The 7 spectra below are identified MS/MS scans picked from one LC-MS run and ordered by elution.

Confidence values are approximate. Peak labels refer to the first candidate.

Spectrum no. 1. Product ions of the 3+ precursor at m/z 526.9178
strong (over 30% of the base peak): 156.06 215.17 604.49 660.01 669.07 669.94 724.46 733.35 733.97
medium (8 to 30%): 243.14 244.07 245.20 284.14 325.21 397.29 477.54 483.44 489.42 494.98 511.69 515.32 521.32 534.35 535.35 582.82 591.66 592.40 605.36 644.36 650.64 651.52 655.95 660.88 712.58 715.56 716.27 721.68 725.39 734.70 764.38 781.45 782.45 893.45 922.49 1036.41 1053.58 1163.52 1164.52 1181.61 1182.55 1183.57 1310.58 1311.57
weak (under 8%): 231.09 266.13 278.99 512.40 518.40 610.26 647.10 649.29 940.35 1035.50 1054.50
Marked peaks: 156.06 (y1) | 215.17 (a2) | 243.14 (b2) | 266.13 (y2-18) | 284.14 (y2) | 325.21 (y5^2+) | 397.29 (y3) | 489.42 (y12^3+) | 511.69 (y8^2+) | 534.35 (y4) | 582.82 (b10-18^2+) | 591.66 (b10^2+) | 604.49 (y10^2+) | 649.29 (y5) | 660.01 (y11-18^2+) | 669.07 (y11^2+) | 712.58 (b12^2+) | 724.46 (y12-18^2+) | 733.35 (y12^2+) | 764.38 (y6) | 893.45 (y7) | 1164.52 (b10-18) | 1182.55 (b10) | 1183.57 (b10 13C)
Interpretation: IEEGEKEDDHIKH
Confidence in the match: 0.99
Precursor error: -0.4 ppm; Explained intensity: 57%

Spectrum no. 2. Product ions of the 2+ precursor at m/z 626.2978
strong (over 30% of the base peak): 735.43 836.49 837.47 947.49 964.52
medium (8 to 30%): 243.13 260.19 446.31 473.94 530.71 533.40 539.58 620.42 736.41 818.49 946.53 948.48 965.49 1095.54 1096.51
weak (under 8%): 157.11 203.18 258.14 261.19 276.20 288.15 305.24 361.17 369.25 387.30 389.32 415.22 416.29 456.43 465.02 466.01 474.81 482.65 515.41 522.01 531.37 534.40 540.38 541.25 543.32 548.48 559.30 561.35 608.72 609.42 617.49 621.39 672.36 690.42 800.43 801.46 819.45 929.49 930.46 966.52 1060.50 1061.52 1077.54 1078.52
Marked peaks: 157.11 (b2) | 258.14 (y2-18) | 260.19 (a3) | 276.20 (y2) | 288.15 (b3) | 389.32 (y3) | 416.29 (b4) | 446.31 (y4) | 473.94 (y9-18^2+) | 515.41 (y5-18) | 533.40 (y5) | 534.40 (y5 13C) | 539.58 (y10-18^2+) | 548.48 (y10^2+) | 617.49 (precursor-18^2+) | 620.42 (y6) | 621.39 (y6 13C) | 735.43 (y7) | 736.41 (y7 13C) | 818.49 (y8-18) | 836.49 (y8) | 837.47 (y8 13C) | 946.53 (y9-18) | 947.49 (y9-17) | 948.48 (y9-17 13C) | 964.52 (y9) | 965.49 (y9 13C) | 1095.54 (y10) | 1096.51 (y10 13C)
Interpretation: GVMQTDSSGLEK
Confidence in the match: 0.99
Precursor error: -0.2 ppm; Explained intensity: 80%

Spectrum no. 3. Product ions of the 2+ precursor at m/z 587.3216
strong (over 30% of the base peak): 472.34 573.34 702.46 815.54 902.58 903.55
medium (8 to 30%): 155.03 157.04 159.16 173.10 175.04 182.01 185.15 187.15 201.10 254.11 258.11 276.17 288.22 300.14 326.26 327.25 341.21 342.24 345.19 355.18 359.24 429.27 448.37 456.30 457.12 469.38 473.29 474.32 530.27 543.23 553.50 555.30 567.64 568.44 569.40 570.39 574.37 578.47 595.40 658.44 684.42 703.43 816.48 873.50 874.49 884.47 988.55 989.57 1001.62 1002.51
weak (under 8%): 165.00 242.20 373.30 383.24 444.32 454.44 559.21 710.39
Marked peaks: 173.10 (b2) | 276.17 (y2) | 341.21 (b4-18) | 359.24 (b4) | 444.32 (a5) | 472.34 (y4 or b5) | 573.34 (y5) | 574.37 (y5 13C) | 578.47 (precursor-18^2+) | 684.42 (b7-18 or y6-18) | 702.46 (y6) | 703.43 (y6 13C) | 815.54 (y7) | 816.48 (y7 13C) | 902.58 (y8) | 903.55 (y8 13C) | 1001.62 (y9)
Interpretation: ATVSIETPVEK
Confidence in the match: 0.99
Precursor error: -0.2 ppm; Explained intensity: 46%

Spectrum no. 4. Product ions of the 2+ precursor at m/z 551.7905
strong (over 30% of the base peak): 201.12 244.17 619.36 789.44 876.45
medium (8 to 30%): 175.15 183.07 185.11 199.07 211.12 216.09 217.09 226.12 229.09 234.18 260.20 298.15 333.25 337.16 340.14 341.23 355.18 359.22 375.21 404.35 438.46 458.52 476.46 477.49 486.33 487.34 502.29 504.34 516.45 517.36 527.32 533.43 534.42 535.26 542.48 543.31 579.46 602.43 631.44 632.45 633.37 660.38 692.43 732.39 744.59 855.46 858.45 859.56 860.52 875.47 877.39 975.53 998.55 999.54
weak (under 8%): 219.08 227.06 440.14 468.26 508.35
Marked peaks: 216.09 (a2) | 226.12 (b2-18) | 234.18 (y2) | 244.17 (b2) | 333.25 (y3) | 341.23 (b3-18) | 359.22 (b3) | 404.35 (y4) | 517.36 (y5) | 631.44 (y6) | 744.59 (y7) | 859.56 (y8) | 860.52 (y8 13C)
Interpretation: NEDLNLAVSK
Confidence in the match: 0.99
Precursor error: -0.1 ppm; Explained intensity: 22%

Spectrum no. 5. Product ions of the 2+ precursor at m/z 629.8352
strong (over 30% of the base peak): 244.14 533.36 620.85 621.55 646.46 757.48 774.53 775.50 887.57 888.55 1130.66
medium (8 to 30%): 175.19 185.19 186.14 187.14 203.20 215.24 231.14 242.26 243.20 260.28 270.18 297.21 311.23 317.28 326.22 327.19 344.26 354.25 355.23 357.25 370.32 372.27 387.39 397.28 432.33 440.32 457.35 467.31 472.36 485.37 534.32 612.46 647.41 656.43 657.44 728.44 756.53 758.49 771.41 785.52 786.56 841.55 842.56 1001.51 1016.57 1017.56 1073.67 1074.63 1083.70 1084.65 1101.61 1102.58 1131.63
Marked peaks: 186.14 (b3) | 215.24 (a4) | 242.26 (y2-18) | 243.20 (b4) | 260.28 (y2) | 317.28 (y3) | 344.26 (a5) | 354.25 (b5-18) | 372.27 (b5) | 432.33 (y4) | 457.35 (a6) | 467.31 (b6-18) | 485.37 (b6) | 533.36 (y5) | 534.32 (y5 13C) | 620.85 (precursor-18^2+) | 646.46 (y6) | 647.41 (y6 13C) | 756.53 (y7-18) | 757.48 (y7-17) | 758.49 (y7-17 13C) | 774.53 (y7) | 775.50 (y7 13C) | 887.57 (y8) | 888.55 (y8 13C) | 1016.57 (y9) | 1017.56 (y9 13C) | 1073.67 (y10) | 1074.63 (y10 13C) | 1130.66 (y11) | 1131.63 (y11 13C)
Interpretation: GAGGEIQLTDGLK
Confidence in the match: 0.99
Precursor error: -0.5 ppm; Explained intensity: 67%

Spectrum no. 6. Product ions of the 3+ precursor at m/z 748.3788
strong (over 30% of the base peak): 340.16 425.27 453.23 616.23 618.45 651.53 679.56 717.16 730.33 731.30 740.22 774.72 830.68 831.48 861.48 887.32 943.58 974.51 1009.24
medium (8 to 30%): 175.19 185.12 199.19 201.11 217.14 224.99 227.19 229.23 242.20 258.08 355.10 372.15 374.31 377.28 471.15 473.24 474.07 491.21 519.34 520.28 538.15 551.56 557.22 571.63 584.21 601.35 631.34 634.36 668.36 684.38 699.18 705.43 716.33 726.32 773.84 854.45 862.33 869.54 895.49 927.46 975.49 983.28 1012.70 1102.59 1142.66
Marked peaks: 175.19 (y1) | 199.19 (a2) | 227.19 (b2) | 340.16 (b3-18) | 453.23 (b4-18) | 471.15 (b4) | 571.63 (b10^2+) | 584.21 (b5) | 616.23 (y11^2+) | 631.34 (y6) | 716.33 (y13^2+) | 773.84 (y14^2+) | 830.68 (y15^2+) | 861.48 (y8) | 862.33 (y8 13C) | 887.32 (y16^2+) | 943.58 (y17^2+) | 974.51 (y9) | 975.49 (y9 13C) | 1009.24 (y18^2+) | 1012.70 (b9) | 1102.59 (y10)
Interpretation: EPMLLIDEAEKIDDNTAIGR
Confidence in the match: 0.99
Precursor error: -0.2 ppm; Explained intensity: 43%

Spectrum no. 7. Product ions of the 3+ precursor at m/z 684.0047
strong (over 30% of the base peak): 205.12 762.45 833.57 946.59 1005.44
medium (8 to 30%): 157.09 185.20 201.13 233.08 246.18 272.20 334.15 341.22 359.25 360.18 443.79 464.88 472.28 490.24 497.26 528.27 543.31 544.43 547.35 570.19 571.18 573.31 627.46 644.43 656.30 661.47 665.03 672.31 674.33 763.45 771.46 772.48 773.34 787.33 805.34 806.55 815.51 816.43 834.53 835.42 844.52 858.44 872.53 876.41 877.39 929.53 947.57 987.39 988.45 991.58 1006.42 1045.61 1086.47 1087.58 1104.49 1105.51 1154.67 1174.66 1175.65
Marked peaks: 205.12 (a2) | 233.08 (b2) | 246.18 (y2) | 334.15 (b3) | 359.25 (y3) | 472.28 (y4-18) | 490.24 (y4) | 528.27 (b5-18) | 547.35 (y5) | 656.30 (b6-18) | 661.47 (y6) | 674.33 (b6) | 762.45 (y7) | 763.45 (y7 13C) | 787.33 (b7-18) | 805.34 (b7) | 815.51 (y8-18) | 833.57 (y8) | 834.53 (y8 13C) | 876.41 (b8) | 929.53 (y9-17) | 946.59 (y9) | 947.57 (y9 13C) | 987.39 (b9-18) | 988.45 (b9-18 13C) | 1005.44 (b9) | 1006.42 (b9 13C) | 1045.61 (y10) | 1086.47 (b10-18) | 1087.58 (b10-18 13C) | 1104.49 (b10) | 1174.66 (y11) | 1175.65 (y11 13C)
Interpretation: TMTPDQMAEVLATNGMLVK
Confidence in the match: 0.99
Precursor error: -1.1 ppm; Explained intensity: 63%

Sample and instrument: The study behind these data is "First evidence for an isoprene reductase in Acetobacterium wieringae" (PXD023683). Experimental condition: organism: enrichment culture (Acetobacterium wieringae and Comamonas sp.); material: cells; medium: H2/bicarbonate minimal medium; treatment: isoprene; time: 10 days. The digestion used trypsin. Instrument: Orbitrap Fusion Lumos (fragmentation by HCD). MS2 resolution: low (0.5 m/z tolerance).